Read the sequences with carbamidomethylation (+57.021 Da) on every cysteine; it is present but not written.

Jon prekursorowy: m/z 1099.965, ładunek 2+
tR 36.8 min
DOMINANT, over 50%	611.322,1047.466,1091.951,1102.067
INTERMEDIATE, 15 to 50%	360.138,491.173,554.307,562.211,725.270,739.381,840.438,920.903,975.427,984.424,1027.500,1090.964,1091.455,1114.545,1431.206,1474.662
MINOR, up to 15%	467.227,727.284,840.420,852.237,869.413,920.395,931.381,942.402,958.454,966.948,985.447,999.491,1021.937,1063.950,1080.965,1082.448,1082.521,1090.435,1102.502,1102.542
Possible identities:
  CAQMAYCNSSWTQGHIER 99%
Mods: only the fixed ones | Chemical formula: C90H135N29O30S3 | Monoisotopic mass: 2197.9092 Da | Intensity explained: 54% | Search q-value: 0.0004 | Measured neutral mass: 2197.915 Da
Fragment matches: 1091.95 -> parent-NH3++ 13C | 611.32 -> y5 | 1091.46 -> parent-NH3++ | 491.17 -> b4 | 840.44 -> y7 | 562.21 -> b5 | 920.90 -> y15++ 13C | 554.31 -> y4 | 1474.66 -> y12 | 725.27 -> b6 | 975.43 -> y16-H2O++ | 1090.96 -> parent-H2O++ | 360.14 -> b3 | 984.42 -> y16++ | 739.38 -> y6 | 920.40 -> y15++

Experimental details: The sample derives from Adineta vaga. Recorded for this sample: material: whole animal soluble protein extract. Cleaved with trypsin. Measurements were performed with timsTOF Pro as the instrument.